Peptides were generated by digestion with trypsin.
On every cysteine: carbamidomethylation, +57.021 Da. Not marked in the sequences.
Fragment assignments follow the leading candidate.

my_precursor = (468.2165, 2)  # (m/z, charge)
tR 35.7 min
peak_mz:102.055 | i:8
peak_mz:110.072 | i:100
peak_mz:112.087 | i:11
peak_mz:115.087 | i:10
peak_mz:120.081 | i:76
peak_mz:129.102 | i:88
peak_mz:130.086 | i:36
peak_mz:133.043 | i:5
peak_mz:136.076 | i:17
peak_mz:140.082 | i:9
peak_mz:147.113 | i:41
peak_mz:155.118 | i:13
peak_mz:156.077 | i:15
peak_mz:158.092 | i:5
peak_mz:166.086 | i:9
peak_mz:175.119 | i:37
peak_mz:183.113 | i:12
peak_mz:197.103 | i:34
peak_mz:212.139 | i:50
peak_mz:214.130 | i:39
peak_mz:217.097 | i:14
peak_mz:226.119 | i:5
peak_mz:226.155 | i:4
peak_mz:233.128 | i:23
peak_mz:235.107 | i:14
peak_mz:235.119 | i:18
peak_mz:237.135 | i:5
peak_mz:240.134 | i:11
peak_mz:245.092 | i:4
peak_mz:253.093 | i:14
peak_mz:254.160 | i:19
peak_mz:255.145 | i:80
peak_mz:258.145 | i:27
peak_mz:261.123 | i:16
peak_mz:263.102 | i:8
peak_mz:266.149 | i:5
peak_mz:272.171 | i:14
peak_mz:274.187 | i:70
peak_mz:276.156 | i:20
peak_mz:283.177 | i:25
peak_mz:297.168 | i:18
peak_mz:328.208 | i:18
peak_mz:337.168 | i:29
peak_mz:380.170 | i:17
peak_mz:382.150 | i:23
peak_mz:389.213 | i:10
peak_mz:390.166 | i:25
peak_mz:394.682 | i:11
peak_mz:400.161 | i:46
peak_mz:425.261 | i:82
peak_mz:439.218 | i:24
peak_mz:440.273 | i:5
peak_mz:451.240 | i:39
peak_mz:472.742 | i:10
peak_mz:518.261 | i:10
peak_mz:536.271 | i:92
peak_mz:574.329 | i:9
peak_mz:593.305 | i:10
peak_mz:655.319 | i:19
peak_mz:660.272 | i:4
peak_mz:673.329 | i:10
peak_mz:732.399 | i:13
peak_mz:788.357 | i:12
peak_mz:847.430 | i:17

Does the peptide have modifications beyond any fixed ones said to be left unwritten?
Modifications to report: none.

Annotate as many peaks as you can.
y1	147.113
y2	276.156
y3	439.218
y4	536.271
y5	673.329
y5^2	337.168
y6	788.357
y6^2	394.682
b2	263.102
b3	400.161
b5	660.272
y1-H2O	129.102
y1-NH3	130.086
y2-H2O	258.145
y4-H2O	518.261
y5-H2O	655.319
b2-H2O	245.092
b3-H2O	382.150
a2	235.107
PYE internal	390.166
imm E	102.055
imm H	110.072
imm F	120.081
imm Y	136.076

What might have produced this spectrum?
FDHPYEK
Est. probability: 99%

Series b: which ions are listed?
b2, b3 and b5.

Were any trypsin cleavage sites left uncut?
No missed cleavages.